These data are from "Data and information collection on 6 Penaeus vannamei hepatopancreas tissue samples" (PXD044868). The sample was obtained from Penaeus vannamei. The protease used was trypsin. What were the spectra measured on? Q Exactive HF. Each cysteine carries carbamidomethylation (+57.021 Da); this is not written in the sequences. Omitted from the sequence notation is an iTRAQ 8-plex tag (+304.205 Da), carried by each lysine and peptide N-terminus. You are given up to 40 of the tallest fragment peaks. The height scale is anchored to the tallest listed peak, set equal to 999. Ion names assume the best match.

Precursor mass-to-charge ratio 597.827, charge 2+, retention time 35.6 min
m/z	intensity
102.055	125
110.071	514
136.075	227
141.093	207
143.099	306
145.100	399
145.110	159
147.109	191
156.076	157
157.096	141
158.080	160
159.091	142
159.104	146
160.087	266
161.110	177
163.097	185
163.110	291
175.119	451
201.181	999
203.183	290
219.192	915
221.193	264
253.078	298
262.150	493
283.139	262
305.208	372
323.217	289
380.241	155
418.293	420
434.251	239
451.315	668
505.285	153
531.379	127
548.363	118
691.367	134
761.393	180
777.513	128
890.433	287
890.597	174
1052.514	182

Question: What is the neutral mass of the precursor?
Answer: Computed: 1193.639 Da. Method: (m/z − 1.00728) × 2.

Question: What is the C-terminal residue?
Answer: Arginine (R).

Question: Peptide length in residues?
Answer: It contains 7 residues.

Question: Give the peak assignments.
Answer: 175.119: y1, 262.150: y2, 761.393: y6, 434.251: b1, 505.285: b2, 691.367: b3, 102.055: imm. E, 159.091: imm. W

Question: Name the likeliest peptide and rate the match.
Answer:
* EAWIESR: very high

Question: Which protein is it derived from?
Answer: Putative spectrin beta chain, non-erythrocytic 2 isoform X1 (C7M84_022168, A0A423U7J3), residues 3381 to 3387.